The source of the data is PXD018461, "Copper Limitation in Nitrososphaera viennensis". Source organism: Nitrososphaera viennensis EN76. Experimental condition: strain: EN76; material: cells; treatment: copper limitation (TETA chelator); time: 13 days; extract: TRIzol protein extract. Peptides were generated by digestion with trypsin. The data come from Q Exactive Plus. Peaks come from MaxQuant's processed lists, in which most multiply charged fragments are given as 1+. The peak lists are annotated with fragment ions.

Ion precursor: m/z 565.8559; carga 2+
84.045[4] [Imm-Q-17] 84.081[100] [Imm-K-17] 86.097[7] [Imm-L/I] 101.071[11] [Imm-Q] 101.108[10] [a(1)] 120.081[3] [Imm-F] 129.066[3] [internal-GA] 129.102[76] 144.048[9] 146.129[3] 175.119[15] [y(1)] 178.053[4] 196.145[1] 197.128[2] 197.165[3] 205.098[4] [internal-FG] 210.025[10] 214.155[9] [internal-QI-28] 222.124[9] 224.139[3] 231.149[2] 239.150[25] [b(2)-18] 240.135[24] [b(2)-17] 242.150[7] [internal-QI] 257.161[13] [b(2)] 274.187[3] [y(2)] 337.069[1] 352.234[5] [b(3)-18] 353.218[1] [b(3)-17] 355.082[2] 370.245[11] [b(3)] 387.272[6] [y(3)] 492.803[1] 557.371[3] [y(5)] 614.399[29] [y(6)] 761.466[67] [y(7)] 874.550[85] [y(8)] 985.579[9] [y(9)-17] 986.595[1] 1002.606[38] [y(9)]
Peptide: KQIFGAVIVR (secure)
Modifications: none
Molecular formula: C53H91N15O12
Precursor mass error: +0.1 ppm
Intensity explained: 79%
Backbone bonds with an ion: 8 of 9